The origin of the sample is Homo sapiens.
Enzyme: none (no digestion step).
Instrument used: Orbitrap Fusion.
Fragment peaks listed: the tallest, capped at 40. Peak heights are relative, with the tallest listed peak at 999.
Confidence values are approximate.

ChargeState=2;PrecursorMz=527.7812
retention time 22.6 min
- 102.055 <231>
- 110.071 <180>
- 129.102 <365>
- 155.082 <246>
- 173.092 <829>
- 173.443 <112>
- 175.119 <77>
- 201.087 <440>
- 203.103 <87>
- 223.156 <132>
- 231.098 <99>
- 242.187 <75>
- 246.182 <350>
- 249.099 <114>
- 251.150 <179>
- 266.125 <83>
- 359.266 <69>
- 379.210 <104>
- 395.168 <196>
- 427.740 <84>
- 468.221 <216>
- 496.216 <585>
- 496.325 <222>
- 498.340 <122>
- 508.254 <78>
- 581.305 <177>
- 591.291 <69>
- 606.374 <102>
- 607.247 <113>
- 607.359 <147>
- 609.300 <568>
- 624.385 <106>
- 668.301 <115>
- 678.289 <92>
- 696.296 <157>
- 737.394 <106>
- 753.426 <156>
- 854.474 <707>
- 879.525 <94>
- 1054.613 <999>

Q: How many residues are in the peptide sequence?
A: Number of residues: 9.

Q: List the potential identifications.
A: AETEQHIKV
Chance of being right: 99%
Alternative assignments: none found

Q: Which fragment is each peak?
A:
102.055 Imm-E
110.071 Imm-H
173.092 a2
201.087 b2
246.182 y2
359.266 y3
379.210 int. QHI
395.168 int. EQH
427.740 y7++
496.216 int. TEQH
496.325 y4
508.254 int. EQHI
607.359 y5-NH3
624.385 y5
668.301 a6
678.289 b6-H2O
696.296 b6
753.426 y6
854.474 y7

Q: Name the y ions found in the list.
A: y2, y3, y4, y5, y6 and y7.

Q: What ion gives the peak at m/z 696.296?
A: m/z 696.296 is identified as b6, representing the first 6 residues (AETEQH), charge 1+.

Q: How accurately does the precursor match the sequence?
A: Error in ppm: +2.2 (calculated m/z 527.7800).

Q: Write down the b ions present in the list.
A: b2 and b6.